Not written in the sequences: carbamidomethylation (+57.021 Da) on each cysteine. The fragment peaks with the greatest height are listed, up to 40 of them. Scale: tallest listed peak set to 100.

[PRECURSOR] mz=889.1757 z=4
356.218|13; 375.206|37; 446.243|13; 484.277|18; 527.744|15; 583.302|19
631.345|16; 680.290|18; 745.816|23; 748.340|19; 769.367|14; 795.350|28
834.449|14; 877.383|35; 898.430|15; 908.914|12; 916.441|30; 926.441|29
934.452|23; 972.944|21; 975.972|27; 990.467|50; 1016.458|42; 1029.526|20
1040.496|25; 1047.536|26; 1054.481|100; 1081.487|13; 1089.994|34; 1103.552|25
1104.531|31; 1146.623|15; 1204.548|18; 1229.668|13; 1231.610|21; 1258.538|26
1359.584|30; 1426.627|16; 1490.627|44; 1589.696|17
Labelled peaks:
mz,ion
1054.48,y10
1490.63,y14
1016.46,y20++
375.21,y3
1089.99,y21++
1104.53,y31+++
1359.58,y13
916.44,b8-H2O
795.35,y15++
1258.54,y12
1047.54,b9
745.82,y14++
934.45,b8
972.94,y19++
1029.53,b9-H2O
583.30,y5
1204.55,y23++
484.28,b4
680.29,y13++
1589.70,y15
1426.63,y14-CH4SO
631.35,b5
527.74,y10++
769.37,y7
356.22,b3
1081.49,y21-NH3++
446.24,y4
908.91,y17++
First choice: IELQFSESLVTQFSGANLVMTGM[Oxidation]PGMADHAPMK [near certain]
Chemical formula: C154H245N39O49S4
Share of listed intensity explained: 71%
Cleavages seen: 20 of 32
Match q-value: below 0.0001
Protein match: Copper homeostasis periplasmic binding protein CopC (copC, Q0JZ59)
Protein's organism: Cupriavidus necator
Residues the ladder does not order: I1-E2, S6-S8, T11-Q12, G15-A16, N17-L18, G22-M23, P24-M26, A27-D28, P31-K33

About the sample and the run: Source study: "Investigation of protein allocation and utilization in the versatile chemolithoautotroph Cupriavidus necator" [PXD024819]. The sample comes from Cupriavidus necator H16. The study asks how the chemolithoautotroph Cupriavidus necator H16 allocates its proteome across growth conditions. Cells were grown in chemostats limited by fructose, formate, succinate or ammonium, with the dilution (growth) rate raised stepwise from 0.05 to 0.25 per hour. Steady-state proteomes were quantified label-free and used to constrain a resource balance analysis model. Experimental condition: strain: H16 (DSM 428); genome: GCA_000009285.2; material: whole cells; setting: chemostat steady state; medium: minimal medium, ammonium limitation (fructose carbon source); dilution rate: 0.20 per hour. Proteins were cut into peptides with trypsin. Instrument: Q Exactive HF; fragmentation: HCD.